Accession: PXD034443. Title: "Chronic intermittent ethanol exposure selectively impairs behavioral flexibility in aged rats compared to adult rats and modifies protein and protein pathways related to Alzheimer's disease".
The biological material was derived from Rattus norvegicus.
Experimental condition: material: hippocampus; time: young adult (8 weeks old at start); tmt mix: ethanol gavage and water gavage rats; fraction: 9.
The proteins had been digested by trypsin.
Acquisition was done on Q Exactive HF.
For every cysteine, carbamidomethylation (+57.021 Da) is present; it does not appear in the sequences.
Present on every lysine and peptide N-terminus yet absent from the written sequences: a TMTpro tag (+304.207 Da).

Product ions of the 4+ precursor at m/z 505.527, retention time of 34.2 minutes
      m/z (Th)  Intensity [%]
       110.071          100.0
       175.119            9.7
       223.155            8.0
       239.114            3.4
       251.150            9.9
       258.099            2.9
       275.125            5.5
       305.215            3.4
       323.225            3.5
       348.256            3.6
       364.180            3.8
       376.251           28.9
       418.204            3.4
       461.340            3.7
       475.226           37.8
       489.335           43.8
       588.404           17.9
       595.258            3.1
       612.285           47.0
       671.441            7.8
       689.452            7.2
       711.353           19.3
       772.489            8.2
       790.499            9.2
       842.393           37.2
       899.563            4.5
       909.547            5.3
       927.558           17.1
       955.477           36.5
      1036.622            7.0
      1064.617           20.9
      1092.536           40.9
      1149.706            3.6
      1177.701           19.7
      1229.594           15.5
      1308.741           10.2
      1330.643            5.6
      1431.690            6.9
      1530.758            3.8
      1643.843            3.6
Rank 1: ALVTTHHLMVHGNER
Confidence: firm
Molecular formula: C81[13C]7H144N26[15N]2O24S
Theoretical neutral mass: 2018.0805 Da
Order taken from the database: N13-E14
Peak identities:
mz,ion
110.071,H immonium
175.119,y(1)
223.155,int. HL-CO
239.114,int. TH
251.150,int. HL
275.125,int. HH
305.215,intact tag
348.256,a(1)
376.251,b(1)
418.204,y(3)
461.340,a(2)
475.226,y(4)
489.335,b(2)
588.404,b(3)
595.258,y(5)-NH3
612.285,y(5)
671.441,b(4)-H2O
689.452,b(4)
711.353,y(6)
772.489,b(5)-H2O
790.499,b(5)
842.393,y(7)
899.563,a(6)
909.547,b(6)-H2O
927.558,b(6)
955.477,y(8)
1036.622,a(7)
1064.617,b(7)
1092.536,y(9)
1149.706,a(8)
1177.701,b(8)
1229.594,y(10)
1308.741,b(9)
1330.643,y(11)
1431.690,y(12)
1530.758,y(13)
1643.843,y(14)